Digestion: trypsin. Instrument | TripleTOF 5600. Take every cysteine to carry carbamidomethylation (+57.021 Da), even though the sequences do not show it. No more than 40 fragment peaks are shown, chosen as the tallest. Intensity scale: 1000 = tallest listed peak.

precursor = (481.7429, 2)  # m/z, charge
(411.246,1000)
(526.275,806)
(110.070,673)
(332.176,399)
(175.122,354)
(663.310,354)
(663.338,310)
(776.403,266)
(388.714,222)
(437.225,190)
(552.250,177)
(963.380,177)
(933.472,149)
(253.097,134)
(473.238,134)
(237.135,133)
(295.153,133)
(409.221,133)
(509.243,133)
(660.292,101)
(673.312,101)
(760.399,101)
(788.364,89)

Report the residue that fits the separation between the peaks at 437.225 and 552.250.
Taking the difference yields 115.025, in agreement with aspartate (D), residue mass 115.027.

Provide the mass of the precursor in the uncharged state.
M = (m/z − 1.00728) × 2 = 961.471 Da.

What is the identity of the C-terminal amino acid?
The residue is arginine (R).

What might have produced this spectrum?
GELHDVHR
P(correct): 99%

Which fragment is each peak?
175.122 y1
411.246 y3
526.275 y4
663.338 y5
332.176 y5++
776.403 y6
388.714 y6++
437.225 b4
552.250 b5
788.364 b7
295.153 y2-NH3
509.243 y4-NH3
409.221 a4
473.238 precursor-NH3++
237.135 int VH
253.097 int HD
110.070 Imm-H